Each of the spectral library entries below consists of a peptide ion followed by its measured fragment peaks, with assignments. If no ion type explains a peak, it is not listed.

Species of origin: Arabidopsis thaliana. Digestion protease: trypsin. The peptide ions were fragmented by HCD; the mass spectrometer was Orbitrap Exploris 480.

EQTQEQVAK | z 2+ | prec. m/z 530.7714
129.103 28 y1-H2O
130.086 24 y1-NH3
147.113 47 y1
218.151 67 y2
228.135 8 int QV
230.114 25 a2
240.099 94 b2-H2O
241.083 19 b2-NH3
258.110 39 b2
317.219 24 y3
341.146 24 b3-H2O
359.158 10 b3
428.252 18 y4-NH3
445.278 23 y4
469.204 9 b4-H2O
487.216 18 b4
556.313 14 y5-H2O
574.320 63 y5
684.370 11 y6-H2O
685.356 30 y6-NH3
702.379 35 y6
785.414 10 y7-H2O
803.428 100 y7
914.463 12 y8-NH3
Certainty: fairly confident, 90%

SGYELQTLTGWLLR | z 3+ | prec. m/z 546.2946
136.076 66 imm Y
159.092 12 imm W
175.120 34 y1
215.140 17 int TL
288.203 15 y2
401.289 15 y3
437.169 24 b4
587.368 13 y4
644.388 59 y5
745.436 100 y6
858.521 21 y7
941.557 12 y8-H2O
959.568 19 y8
Certainty: confident, 99%

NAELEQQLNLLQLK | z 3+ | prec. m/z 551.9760
129.103 39 y1-H2O
147.113 35 y1
158.093 49 a2
186.088 51 b2
228.135 39 int LN
242.150 34 int QL
260.198 25 y2
315.131 37 b3
388.258 30 y3
428.216 30 b4
501.342 49 y4
557.259 28 b5
614.430 24 y5
728.469 100 y6
841.556 28 y7
Certainty: confident, 99%